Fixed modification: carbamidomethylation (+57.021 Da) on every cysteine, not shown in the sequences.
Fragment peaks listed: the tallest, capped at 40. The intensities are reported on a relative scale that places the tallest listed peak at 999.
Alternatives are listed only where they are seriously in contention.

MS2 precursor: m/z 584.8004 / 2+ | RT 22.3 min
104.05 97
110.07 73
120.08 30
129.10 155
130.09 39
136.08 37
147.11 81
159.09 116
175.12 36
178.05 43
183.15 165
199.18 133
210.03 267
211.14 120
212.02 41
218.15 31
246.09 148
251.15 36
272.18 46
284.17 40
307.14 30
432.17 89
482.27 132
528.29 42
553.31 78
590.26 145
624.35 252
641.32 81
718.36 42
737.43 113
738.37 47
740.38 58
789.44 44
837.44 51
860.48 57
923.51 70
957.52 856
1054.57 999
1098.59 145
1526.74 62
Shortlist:
1) MNWIAAPTHK: 99%
PTMs: none; Chemical formula: C53H81N15O13S; Intensity explained: 29%; Protein: Ribosomal protein L15 (ACA1_058770, L8GYM5); Residues: 137-146
Peak identities:
104.05 97 Imm-M
110.07 73 Imm-H
120.08 30 ?
129.10 155 y1-H2O
130.09 39 y1-NH3
136.08 37 ?
147.11 81 y1
159.09 116 Imm-W
175.12 36 ?
178.05 43 ?
183.15 165 ?
199.18 133 ?
210.03 267 ?
211.14 120 ?
212.02 41 ?
218.15 31 ?
246.09 148 b2
251.15 36 ?
272.18 46 ?
284.17 40 y2
307.14 30 ?
432.17 89 b3
482.27 132 y4
528.29 42 ?
553.31 78 y5
590.26 145 ?
624.35 252 y6
641.32 81 ?
718.36 42 ?
737.43 113 y7
738.37 47 ?
740.38 58 ?
789.44 44 ?
837.44 51 ?
860.48 57 ?
923.51 70 y8
957.52 856 ?
1054.57 999 ?
1098.59 145 ?
1526.74 62 ?

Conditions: Material from Acanthamoeba castellanii str. Neff was analysed. Sample conditions: strain: Neff; material: purified mature cyst walls. Proteolysis: trypsin.